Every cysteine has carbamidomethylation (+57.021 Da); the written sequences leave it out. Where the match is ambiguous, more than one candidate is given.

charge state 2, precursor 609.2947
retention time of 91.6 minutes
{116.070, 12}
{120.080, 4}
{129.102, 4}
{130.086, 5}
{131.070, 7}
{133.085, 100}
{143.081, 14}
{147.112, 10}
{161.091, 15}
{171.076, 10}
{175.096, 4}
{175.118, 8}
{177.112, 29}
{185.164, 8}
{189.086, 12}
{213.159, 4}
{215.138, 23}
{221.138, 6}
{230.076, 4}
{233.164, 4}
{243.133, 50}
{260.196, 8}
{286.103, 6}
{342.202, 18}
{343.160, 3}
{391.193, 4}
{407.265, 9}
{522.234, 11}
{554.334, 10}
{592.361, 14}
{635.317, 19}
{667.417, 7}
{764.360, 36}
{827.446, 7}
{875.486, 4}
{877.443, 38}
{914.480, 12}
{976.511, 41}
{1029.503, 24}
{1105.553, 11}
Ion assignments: y1 +K (147.112), y2 +I (260.196), y3 +F (407.265), y4 +F (554.334), y5 +L (667.417), y6 +C (827.446), y7 +S (914.480), y8 +D (1029.503), b2 +ST (189.086), y1-H2O (129.102), y1-NH3 (130.086), b2-H2O (171.076), b3-H2O (286.103), a2 (161.091), imm(F) (120.080)
First choice: STDSCLFFIK (almost certain, 99%)
Modified residues: only the fixed ones | Monoisotopic mass: 1216.5798 Da | Error: -4.1 ppm | Explained intensity: 23% | Bond coverage: 8 of 9 | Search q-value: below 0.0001 | Source protein: Oxysterol-binding protein-related protein 1 (OSBPL1A, Q9BXW6) | Residues: 293-302 | Species: Homo sapiens | Order not fixed by the main ion series: S1-T2
Apparently also in the isolation window: IEVIEIMTDR, 2+, precursor 609.82. Ions: y1 (175.118), b2 (243.133), b3 (342.202), y3 (391.193), y4 (522.234), y5 (635.317), y6 (764.360), y7 (877.443), y8 (976.511), y9 (1105.553)

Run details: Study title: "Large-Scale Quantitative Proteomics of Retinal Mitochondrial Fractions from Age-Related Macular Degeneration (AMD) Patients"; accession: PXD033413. Origin (species): Homo sapiens. Sample conditions: material: retinal pigment epithelium, organelle-enriched fraction; clinical group: early AMD (Minnesota Grading System stage 2). Digestion enzyme: trypsin. The measurements were made on Orbitrap Fusion Lumos.